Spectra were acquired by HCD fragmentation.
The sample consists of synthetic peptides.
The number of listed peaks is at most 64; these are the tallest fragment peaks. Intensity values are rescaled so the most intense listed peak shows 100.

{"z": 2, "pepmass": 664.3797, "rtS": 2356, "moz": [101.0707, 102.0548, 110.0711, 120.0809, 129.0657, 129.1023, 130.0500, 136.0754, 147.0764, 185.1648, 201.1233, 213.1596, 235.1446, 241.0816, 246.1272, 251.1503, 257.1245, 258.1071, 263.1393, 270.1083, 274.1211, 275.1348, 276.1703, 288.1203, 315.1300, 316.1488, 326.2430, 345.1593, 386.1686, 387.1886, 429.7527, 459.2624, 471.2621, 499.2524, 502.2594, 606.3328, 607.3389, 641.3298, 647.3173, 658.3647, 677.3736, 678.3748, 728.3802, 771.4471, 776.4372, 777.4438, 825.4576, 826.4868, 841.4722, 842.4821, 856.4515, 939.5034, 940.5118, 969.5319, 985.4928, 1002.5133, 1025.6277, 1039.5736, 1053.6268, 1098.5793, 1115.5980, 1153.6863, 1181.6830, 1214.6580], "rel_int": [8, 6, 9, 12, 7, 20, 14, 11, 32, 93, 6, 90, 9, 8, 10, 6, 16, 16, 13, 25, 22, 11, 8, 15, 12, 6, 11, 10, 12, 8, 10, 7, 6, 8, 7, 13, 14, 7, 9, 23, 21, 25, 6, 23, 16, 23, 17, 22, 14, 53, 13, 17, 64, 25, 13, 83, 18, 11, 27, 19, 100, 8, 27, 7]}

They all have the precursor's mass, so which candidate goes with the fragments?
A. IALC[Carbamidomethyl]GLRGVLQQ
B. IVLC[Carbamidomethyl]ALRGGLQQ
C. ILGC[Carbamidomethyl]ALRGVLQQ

Best fit: B

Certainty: near certain, 99%
Peak identities:
101.0707,imm(Q)
129.0657,y1-H2O
130.0500,y1-NH3
147.0764,y1
185.1648,a2
213.1596,b2
246.1272,internal-LC[Carbamidomethyl]-CO
257.1245,y2-H2O
258.1071,y2-NH3
274.1211,internal-LC[Carbamidomethyl]
275.1348,y2
326.2430,b3
345.1593,internal-LC[Carbamidomethyl]A
502.2594,y5
641.3298,y6-NH3
658.3647,y6
771.4471,y7
825.4576,y8-NH3
826.4868,b7
842.4821,y8
985.4928,y9-NH3
1002.5133,y9
1025.6277,a10
1053.6268,b10
1098.5793,y10-NH3
1115.5980,y10
1153.6863,a11
1181.6830,b11
1214.6580,y11